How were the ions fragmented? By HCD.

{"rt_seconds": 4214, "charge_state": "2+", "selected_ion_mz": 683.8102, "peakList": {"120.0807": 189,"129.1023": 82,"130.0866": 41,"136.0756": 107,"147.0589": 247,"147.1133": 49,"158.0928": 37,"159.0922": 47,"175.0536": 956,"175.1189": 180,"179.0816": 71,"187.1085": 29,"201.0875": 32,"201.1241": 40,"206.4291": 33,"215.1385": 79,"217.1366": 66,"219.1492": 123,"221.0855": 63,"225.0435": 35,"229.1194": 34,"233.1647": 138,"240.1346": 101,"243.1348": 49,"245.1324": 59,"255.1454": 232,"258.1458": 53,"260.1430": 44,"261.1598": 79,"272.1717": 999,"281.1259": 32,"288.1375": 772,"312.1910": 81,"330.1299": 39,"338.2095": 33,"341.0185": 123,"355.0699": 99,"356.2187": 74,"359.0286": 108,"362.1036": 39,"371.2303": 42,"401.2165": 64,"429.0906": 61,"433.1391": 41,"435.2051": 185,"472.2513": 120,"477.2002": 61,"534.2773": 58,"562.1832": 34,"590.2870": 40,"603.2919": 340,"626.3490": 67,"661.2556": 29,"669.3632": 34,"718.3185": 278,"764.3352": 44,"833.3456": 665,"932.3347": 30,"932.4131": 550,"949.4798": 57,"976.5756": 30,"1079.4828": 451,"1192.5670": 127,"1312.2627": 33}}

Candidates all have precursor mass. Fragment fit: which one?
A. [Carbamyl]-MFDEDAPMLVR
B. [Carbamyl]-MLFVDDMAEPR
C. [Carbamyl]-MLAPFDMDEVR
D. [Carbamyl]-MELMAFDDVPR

B, i.e. [Carbamyl]-MLFVDDMAEPR.

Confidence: 0.99
Fragment annotation: imm(F) 120.0807 | a1 147.0589 | y1-NH3 158.0928 | b1 175.0536 | y1 175.1189 | int AE 201.0875 | int LF-CO 233.1647 | y2-NH3 255.1454 | a2 260.1430 | int LF 261.1598 | y2 272.1717 | b2 288.1375 | int VDD 330.1299 | int DDM 362.1036 | y3 401.2165 | int DDMA 433.1391 | b3 435.2051 | y4 472.2513 | int FVDD 477.2002 | b4 534.2773 | y5 603.2919 | y6 718.3185 | b6 764.3352 | y7 833.3456 | y8 932.4131 | y9 1079.4828 | y10 1192.5670